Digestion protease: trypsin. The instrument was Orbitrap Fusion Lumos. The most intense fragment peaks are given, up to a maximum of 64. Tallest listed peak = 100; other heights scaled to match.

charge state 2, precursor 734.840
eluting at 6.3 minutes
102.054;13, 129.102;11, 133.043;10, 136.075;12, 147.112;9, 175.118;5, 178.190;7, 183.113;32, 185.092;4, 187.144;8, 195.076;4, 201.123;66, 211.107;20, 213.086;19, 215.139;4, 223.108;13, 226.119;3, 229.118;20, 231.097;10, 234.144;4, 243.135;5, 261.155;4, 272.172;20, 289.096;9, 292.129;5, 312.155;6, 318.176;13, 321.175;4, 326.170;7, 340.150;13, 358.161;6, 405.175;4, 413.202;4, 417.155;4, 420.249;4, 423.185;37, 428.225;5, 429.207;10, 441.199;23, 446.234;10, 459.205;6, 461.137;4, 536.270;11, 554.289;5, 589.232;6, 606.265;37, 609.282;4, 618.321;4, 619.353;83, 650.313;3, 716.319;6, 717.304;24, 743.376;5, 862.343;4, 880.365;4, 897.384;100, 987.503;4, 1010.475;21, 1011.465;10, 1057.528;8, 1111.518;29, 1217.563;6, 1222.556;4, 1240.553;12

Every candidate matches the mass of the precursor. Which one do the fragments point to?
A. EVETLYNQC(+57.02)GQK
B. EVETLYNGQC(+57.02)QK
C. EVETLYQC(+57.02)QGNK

C = EVETLYQC(+57.02)QGNK. b and y ions with a match: 8 for A, 8 for B and 12 for C.

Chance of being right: 0.99
Assignments: y1 at 147.112; y2 at 261.155; y3 at 318.176; y4 at 446.234; y5 at 606.265; y7 at 897.384; y8 at 1010.475; y9 at 1111.518; y10 at 1240.553; b2 at 229.118; b3 at 358.161; b4 at 459.205; y1-H2O at 129.102; y4-H2O at 428.225; y4-NH3 at 429.207; y5-NH3 at 589.232; y6-NH3 at 717.304; y7-NH3 at 880.365; y10-H2O at 1222.556; b2-H2O at 211.107; b3-H2O at 340.150; b4-H2O at 441.199; a1 at 102.054; a2 at 201.123; int TL-CO at 187.144; int ET-H2O at 213.086; int TL at 215.139; int ET at 231.097; int QC(+57.02) at 289.096; int YQ at 292.129; int QC(+57.02)Q at 417.155; Imm-C(cam) at 133.043; Imm-Y at 136.075